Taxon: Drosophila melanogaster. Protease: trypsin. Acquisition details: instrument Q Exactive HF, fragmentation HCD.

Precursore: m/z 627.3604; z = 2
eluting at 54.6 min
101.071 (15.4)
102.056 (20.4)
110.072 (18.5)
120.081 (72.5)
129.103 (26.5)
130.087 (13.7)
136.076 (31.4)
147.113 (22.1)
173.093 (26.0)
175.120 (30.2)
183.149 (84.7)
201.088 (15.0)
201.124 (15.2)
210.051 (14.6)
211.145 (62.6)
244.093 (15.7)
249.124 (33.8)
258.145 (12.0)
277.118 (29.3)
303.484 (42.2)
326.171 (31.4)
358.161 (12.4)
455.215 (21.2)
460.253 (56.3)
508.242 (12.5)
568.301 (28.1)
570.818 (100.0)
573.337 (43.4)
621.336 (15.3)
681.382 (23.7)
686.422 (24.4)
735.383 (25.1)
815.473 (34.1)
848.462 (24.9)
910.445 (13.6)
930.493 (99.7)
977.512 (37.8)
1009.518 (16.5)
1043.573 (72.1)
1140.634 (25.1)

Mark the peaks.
{"imm. Q": 101.071, "imm. E": 102.056, "y1-H2O": 129.103, "y1-NH3": 130.087, "y1": 147.113, "a2": 183.149, "b2": 211.145, "y2-NH3": 258.145, "int. PLD": 326.171, "int. LDE": 358.161, "int. PLDE": 455.215, "y4": 460.253, "b5": 568.301, "y10^2": 570.818, "y5": 573.337, "b6": 681.382, "y6": 686.422, "y7": 815.473, "y8": 930.493, "y9": 1043.573, "y10": 1140.634}

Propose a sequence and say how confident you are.
LPLDELLGQQK
Conf.: secure, 99%
Another precursor seems to contribute: FEELNADLFR, charge 2, m/z 627.31; its peaks: y1 175.120, b2 277.118, y5 621.336, y6 735.383, y7 848.462, y8 977.512